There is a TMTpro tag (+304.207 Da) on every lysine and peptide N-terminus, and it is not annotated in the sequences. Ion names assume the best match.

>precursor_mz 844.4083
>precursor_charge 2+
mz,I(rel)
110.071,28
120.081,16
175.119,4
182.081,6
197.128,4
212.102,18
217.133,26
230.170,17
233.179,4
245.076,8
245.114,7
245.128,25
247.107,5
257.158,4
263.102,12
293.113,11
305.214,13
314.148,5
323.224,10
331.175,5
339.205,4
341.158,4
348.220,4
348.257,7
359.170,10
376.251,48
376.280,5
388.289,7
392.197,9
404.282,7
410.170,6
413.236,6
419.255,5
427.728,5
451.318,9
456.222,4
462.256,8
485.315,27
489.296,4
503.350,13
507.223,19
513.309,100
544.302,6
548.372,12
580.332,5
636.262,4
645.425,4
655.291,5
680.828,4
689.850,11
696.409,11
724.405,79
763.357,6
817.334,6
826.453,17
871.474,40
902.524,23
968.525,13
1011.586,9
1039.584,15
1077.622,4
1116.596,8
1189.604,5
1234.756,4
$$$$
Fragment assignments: 513.309 -> b2, 724.405 -> b4, 376.251 -> b1, 871.474 -> b5, 110.071 -> immonium H, 485.315 -> a2, 217.133 -> internal FP-CO, 245.128 -> internal FP, 507.223 -> internal PFFD, 212.102 -> internal PN, 120.081 -> immonium F, 968.525 -> b6, 305.214 -> whole tag, 263.102 -> internal FD, 696.409 -> a4, 293.113 -> y2-H2O, 359.170 -> internal PNF, 392.197 -> internal FPF, 245.076 -> internal DE, 348.257 -> a1, 817.334 -> y6, 182.081 -> y1, 410.170 -> internal FFD, 427.728 -> b5-NH3 2+, 636.262 -> internal PFFDE, 456.222 -> internal PNFP, 680.828 -> b9-NH3 2+
Sequence: AHPNFPFFDEY (confidence 0.98)
Modifications: only the fixed ones; Precursor error: +1.0 ppm; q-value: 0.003; Protein match: Aldo-keto reductase family 1 member C18 (Akr1c18, Q8K023); Residues: 313-323; Organism: Mus musculus; Residues whose order the peaks leave open: P3-N4, F7-E10

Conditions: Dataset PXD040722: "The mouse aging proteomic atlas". Derived from Mus musculus. Sample conditions: strain: C57BL/6J; genotype: wild type; mixed in run: ages 6, 15, 24 and 30 months. The proteins were cleaved with trypsin. Mass spectrometer: Orbitrap Fusion Lumos.